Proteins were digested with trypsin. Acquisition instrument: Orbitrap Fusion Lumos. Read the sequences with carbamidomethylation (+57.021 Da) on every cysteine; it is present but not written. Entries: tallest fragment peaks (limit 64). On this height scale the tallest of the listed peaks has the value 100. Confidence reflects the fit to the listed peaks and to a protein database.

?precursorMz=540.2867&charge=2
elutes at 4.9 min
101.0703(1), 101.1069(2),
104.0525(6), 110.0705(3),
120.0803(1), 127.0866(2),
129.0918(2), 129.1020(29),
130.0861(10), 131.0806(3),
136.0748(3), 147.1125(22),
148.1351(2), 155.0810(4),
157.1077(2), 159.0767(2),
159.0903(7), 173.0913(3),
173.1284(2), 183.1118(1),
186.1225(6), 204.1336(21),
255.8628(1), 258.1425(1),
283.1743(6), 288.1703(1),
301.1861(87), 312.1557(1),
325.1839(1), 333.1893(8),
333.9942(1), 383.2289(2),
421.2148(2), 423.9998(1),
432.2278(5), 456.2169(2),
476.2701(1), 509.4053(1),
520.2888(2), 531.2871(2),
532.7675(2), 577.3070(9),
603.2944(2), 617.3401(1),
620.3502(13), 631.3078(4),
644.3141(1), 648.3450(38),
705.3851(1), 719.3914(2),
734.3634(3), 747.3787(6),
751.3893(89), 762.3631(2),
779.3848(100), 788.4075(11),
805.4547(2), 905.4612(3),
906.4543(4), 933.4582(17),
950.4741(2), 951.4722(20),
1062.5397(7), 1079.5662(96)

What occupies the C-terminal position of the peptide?
That is lysine (K).

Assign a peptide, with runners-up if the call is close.
RTYVGAMPGK, 0.99

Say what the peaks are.
779.3848: b7, 1079.5662: parent, 751.3893: a7, 301.1861: y3, 648.3450: b6, 129.1020: y1-H2O, 147.1125: y1, 204.1336: y2, 933.4582: b9, 620.3502: a6, 130.0861: y1-NH3, 577.3070: b5, 104.0525: imm. M, 186.1225: y2-H2O, 283.1743: y3-H2O, 432.2278: y4, 155.0810: int. PG, 136.0748: imm. Y, 905.4612: a9, 762.3631: b7-NH3, 101.1069: imm. K, 520.2888: b4, 421.2148: b3, 127.0866: int. PG-CO

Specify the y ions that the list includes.
y1, y2, y3 and y4.

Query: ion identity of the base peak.
The peak at m/z 779.3848 is b7: the first 7 residues (RTYVGAM), charge 1+.

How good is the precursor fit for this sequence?
The mass error is -0.5 ppm, as the calculated m/z is 540.2870.